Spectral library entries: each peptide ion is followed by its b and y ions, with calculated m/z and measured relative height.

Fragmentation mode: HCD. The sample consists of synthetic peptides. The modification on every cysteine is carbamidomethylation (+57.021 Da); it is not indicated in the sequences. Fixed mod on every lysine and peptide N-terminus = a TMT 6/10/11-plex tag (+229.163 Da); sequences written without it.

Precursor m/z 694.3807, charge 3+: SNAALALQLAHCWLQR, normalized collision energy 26
	175.119 <320> (y1)
	303.178 <130> (y2)
	416.262 <120> (y3)
	450.219 <630> (y6++)
	485.737 <330> (y7++)
	502.282 <60> (b3)
	542.279 <260> (y8++)
	573.319 <220> (b4)
	602.341 <190> (y4)
	606.309 <120> (y9++)
	660.385 <600> (b11++)
	662.851 <230> (y10++)
	686.403 <410> (b5)
	698.369 <90> (y11++)
	740.401 <310> (b12++)
	757.441 <990> (b6)
	762.372 <610> (y5)
	833.440 <170> (b13++)
	870.525 <440> (b7)
	889.982 <320> (b14++)
	899.430 <1000> (y6)
	954.012 <400> (b15++)
	970.468 <730> (y7)
	998.583 <350> (b8)
	1083.552 <390> (y8)
	1111.667 <120> (b9)
	1182.704 <320> (b10)
	1211.610 <280> (y9)

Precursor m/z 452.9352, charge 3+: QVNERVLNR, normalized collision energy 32
	175.119 <691> (y1)
	289.162 <191> (y2)
	329.211 <441> (y5++)
	358.229 <706> (b1)
	393.733 <88> (y6++)
	402.246 <676> (y3)
	428.746 <529> (b5++)
	450.754 <88> (y7++)
	457.297 <559> (b2)
	478.280 <250> (b6++)
	500.288 <235> (y8++)
	501.314 <912> (y4)
	534.822 <412> (b7++)
	571.340 <515> (b3)
	591.843 <1000> (b8++)
	700.383 <397> (b4)

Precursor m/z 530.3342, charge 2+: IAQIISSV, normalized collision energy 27
	118.086 <70> (y1)
	205.118 <340> (y2)
	292.150 <230> (y3)
	405.234 <30> (y4)
	414.291 <40> (b2)
	542.350 <350> (b3)
	655.434 <1000> (b4)
	768.518 <620> (b5)
	855.550 <290> (b6)
	942.582 <20> (b7)

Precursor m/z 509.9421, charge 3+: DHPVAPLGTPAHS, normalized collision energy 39
	106.050 <20> (y1)
	241.632 <100> (b2++)
	243.109 <240> (y2)
	290.158 <70> (b3++)
	314.146 <30> (y3)
	339.692 <80> (b4++)
	345.197 <410> (b1)
	375.211 <120> (b5++)
	390.206 <40> (y8++)
	411.199 <250> (y4)
	423.737 <20> (b6++)
	480.279 <20> (b7++)
	482.256 <1000> (b2)
	508.790 <10> (b8++)
	512.246 <20> (y5)
	559.314 <10> (b9++)
	569.268 <70> (y6)
	579.309 <60> (b3)
	678.377 <110> (b4)
	682.352 <50> (y7)
	749.414 <90> (b5)
	779.405 <60> (y8)
	850.442 <30> (y9)

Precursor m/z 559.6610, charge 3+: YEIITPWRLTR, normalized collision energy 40
	175.119 <460> (y1)
	273.180 <10> (y4++)
	276.167 <70> (y2)
	389.251 <150> (y3)
	393.234 <190> (b1)
	414.746 <140> (y6++)
	465.269 <50> (y7++)
	521.811 <50> (y8++)
	522.276 <1000> (b2)
	578.353 <170> (y9++)
	635.360 <960> (b3)
	642.875 <120> (y10++)
	644.866 <60> (b8++)
	701.408 <10> (b9++)
	731.431 <20> (y5)
	748.444 <270> (b4)
	751.932 <70> (b10++)
	828.484 <90> (y6)
	849.492 <80> (b5)
	929.532 <30> (y7)
	1042.616 <30> (y8)